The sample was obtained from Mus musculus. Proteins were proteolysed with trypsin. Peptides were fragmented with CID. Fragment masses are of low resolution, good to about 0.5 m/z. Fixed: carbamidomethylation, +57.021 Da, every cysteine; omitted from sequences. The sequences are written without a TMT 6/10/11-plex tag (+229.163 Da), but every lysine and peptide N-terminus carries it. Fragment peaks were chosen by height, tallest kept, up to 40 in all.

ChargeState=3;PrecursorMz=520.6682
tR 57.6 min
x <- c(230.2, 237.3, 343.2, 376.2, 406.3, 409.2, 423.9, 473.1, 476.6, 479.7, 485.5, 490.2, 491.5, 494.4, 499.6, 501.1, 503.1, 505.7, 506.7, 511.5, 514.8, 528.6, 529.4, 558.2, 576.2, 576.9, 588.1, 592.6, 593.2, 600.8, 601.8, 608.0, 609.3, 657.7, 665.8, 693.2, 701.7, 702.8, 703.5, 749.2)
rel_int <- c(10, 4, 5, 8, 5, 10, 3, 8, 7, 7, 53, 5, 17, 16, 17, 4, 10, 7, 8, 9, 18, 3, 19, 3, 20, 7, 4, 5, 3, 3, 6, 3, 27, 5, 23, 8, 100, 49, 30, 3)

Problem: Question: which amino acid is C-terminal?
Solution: Lysine, symbol K.

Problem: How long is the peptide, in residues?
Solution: 7 residues in total.

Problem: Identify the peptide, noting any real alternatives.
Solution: LCPNIKK
Confidence: 95%

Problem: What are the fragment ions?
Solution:
343.2,b1
376.2,y1
423.9,y3²⁺
514.8,p-H2O³⁺
529.4,y5²⁺
609.3,y6²⁺

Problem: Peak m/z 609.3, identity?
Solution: m/z 609.3 is due to y6²⁺, that is, the last 6 residues (CPNIKK), charge 2+.